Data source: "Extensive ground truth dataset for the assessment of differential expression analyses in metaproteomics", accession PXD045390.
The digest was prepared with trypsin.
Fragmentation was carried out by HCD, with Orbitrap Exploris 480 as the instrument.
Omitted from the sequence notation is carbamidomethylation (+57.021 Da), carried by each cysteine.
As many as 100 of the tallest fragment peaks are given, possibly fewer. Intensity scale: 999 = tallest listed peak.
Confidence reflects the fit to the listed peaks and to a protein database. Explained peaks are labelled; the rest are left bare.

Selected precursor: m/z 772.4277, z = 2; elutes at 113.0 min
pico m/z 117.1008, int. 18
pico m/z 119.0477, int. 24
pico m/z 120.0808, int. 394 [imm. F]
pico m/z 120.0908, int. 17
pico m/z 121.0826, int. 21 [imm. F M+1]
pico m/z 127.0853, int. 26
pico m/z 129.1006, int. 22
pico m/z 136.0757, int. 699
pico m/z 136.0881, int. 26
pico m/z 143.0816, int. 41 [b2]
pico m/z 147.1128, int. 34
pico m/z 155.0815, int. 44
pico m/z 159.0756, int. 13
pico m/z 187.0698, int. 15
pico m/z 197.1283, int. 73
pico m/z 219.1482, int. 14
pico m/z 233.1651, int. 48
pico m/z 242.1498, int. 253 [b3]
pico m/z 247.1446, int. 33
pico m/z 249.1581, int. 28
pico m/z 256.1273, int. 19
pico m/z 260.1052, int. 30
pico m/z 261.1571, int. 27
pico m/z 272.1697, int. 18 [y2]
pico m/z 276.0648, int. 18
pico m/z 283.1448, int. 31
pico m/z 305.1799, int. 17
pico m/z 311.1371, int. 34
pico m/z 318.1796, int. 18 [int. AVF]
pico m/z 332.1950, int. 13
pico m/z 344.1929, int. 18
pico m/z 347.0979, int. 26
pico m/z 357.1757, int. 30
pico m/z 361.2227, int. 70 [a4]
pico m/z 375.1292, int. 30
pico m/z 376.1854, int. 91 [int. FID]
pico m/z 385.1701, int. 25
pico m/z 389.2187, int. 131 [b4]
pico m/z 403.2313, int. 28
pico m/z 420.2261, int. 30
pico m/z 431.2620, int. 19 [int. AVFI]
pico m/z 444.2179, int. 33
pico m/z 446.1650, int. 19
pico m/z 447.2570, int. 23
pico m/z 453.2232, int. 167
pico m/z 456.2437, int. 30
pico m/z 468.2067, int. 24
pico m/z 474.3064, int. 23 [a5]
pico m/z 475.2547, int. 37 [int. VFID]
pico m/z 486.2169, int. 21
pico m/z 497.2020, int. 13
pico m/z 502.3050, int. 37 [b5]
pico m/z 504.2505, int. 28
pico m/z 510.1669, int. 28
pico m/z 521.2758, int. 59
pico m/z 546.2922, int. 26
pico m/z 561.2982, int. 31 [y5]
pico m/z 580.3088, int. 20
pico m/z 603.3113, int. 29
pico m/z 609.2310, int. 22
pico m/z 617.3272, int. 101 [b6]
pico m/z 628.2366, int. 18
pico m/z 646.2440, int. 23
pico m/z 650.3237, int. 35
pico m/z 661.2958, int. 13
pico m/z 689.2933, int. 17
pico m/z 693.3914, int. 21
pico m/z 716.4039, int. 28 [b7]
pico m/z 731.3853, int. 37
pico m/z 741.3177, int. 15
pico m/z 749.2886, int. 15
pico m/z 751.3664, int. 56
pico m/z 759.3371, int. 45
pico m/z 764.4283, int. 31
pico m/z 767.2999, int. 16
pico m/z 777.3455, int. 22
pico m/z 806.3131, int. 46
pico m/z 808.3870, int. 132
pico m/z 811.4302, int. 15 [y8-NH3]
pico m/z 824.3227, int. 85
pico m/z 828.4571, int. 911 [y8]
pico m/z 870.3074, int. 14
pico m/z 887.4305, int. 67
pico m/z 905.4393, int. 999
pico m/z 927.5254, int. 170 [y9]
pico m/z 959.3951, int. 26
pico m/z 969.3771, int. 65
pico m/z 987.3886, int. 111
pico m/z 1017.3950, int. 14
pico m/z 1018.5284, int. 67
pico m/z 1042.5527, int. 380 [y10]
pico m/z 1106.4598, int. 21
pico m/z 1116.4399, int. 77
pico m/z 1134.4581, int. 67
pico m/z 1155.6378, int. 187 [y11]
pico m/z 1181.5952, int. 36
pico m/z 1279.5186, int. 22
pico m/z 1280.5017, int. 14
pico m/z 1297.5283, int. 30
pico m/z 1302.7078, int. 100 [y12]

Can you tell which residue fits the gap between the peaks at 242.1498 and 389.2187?
That is a gap of 147.0689, so it matches phenylalanine (F) (residue mass 147.0684).

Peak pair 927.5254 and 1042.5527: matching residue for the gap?
The gap is 115.0273, which matches aspartate (D), residue mass 115.0269.

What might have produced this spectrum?
AAVFIDVPGLTTSPR
Estimated confidence: almost certain, 99%
Probably co-isolated: VCDAYGTGYFYIPGTETCLK/3 at m/z 772.35, with y1 147.1128, b2 260.1052, y3 420.2261, y4 521.2758, b5 609.2310, y6 751.3664, b7 767.2999, y7 808.3870, b8 824.3227, y8 905.4393, b9 987.3886, y9 1018.5284, b10 1134.4581